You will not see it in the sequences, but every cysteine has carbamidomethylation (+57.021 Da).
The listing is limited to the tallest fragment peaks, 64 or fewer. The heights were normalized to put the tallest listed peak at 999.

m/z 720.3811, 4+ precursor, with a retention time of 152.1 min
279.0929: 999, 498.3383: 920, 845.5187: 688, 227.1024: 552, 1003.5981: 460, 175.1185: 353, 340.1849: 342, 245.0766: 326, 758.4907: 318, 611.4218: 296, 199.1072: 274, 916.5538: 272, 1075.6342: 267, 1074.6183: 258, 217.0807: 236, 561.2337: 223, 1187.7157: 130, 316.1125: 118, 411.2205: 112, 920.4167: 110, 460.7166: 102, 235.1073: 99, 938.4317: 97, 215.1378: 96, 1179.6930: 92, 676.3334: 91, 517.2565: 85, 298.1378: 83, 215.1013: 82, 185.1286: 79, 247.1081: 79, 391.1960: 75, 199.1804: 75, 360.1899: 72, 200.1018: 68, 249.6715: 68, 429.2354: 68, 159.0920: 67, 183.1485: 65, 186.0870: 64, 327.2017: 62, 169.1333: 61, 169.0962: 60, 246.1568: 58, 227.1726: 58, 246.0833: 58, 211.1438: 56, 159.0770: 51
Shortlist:
1. MNSDILYTIVDEAPELASASFLPIIR [90%]
Modifications: none
Chemical formula: C130H208N30O41S
Calculated mass: 2877.4834 Da
Share of listed intensity explained: 75%
Bonds covered: 11 of 25
Measured neutral mass: 2877.495 Da
Stretches of unproven order: M1-I5, L6-T8, I9-E15, P23-I25
Explained peaks: 159.0770 (internal AS) | 169.0962 (internal AP) | 175.1185 (y1) | 183.1485 (internal LP-CO) | 185.1286 (internal LA) | 199.1072 (internal PE-CO) | 199.1804 (internal IL-CO) | 211.1438 (internal LP) | 215.1013 (internal VD) | 215.1378 (internal TI) | 217.0807 (internal DE-CO) | 227.1024 (internal PE) | 227.1726 (internal IL) | 235.1073 (internal SF) | 245.0766 (internal DE) | 249.6715 (y4^2) | 298.1378 (internal EAP) | 316.1125 (internal DEA) | 340.1849 (internal PEL) | 411.2205 (internal APEL) | 429.2354 (internal SDIL) | 498.3383 (y4) | 561.2337 (b5) | 611.4218 (y5) | 758.4907 (y6) | 845.5187 (y7) | 916.5538 (y8) | 920.4167 (b8-H2O) | 938.4317 (b8) | 1003.5981 (y9) | 1074.6183 (y10) | 1187.7157 (y11)

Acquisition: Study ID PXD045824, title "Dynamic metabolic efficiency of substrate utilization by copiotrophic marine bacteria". The study covers Alteromonas macleodii and Ruegeria pomeroyi DSS-3. Sample details: strain: DSS-3; material: cells; medium: glucose + acetate. Digestion: trypsin. MS instrument: Orbitrap Fusion.